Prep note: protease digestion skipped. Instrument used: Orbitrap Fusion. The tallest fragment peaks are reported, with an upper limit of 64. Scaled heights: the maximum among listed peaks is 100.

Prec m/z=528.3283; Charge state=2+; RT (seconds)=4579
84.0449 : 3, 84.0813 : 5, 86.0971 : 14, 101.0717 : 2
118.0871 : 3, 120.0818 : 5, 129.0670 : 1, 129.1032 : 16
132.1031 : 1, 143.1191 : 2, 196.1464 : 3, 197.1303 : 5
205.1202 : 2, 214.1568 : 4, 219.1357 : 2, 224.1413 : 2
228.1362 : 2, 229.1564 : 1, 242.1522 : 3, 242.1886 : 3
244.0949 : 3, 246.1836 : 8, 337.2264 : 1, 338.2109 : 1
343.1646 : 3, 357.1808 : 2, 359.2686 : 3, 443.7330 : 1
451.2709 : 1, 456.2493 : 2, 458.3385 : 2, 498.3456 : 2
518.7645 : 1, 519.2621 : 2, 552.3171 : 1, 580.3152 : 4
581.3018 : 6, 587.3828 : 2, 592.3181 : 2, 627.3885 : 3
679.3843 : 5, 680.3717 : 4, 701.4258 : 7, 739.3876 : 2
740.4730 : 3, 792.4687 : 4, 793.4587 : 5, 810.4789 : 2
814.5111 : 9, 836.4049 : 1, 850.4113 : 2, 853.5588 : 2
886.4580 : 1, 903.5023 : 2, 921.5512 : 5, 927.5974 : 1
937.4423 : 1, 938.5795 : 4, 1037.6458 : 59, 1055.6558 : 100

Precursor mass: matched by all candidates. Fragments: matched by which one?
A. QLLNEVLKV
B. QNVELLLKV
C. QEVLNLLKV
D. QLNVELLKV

A, i.e. QLLNEVLKV. Matching the b and y ions to the spectrum gives 11 for A, 6 for B, 7 for C and 8 for D.

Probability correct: 99%
Matched peaks:
* 84.0449 = imm. E-H2O
* 84.0813 = imm. K-NH3
* 86.0971 = imm. L/I
* 101.0717 = a(1)
* 118.0871 = y(1)
* 214.1568 = a(2)
* 224.1413 = b(2)-H2O
* 229.1564 = y(2)-NH3
* 242.1522 = b(2)
* 246.1836 = y(2)
* 337.2264 = b(3)-H2O
* 338.2109 = b(3)-NH3
* 343.1646 = NEV internal
* 357.1808 = LNE internal
* 359.2686 = y(3)
* 451.2709 = b(4)-H2O
* 456.2493 = LNEV internal
* 458.3385 = y(4)
* 580.3152 = b(5)-H2O
* 581.3018 = b(5)-NH3
* 587.3828 = y(5)
* 679.3843 = b(6)-H2O
* 680.3717 = b(6)-NH3
* 701.4258 = y(6)
* 792.4687 = b(7)-H2O
* 793.4587 = b(7)-NH3
* 810.4789 = b(7)
* 814.5111 = y(7)
* 921.5512 = b(8)-NH3
* 927.5974 = y(8)
* 938.5795 = b(8)
* 1055.6558 = precursor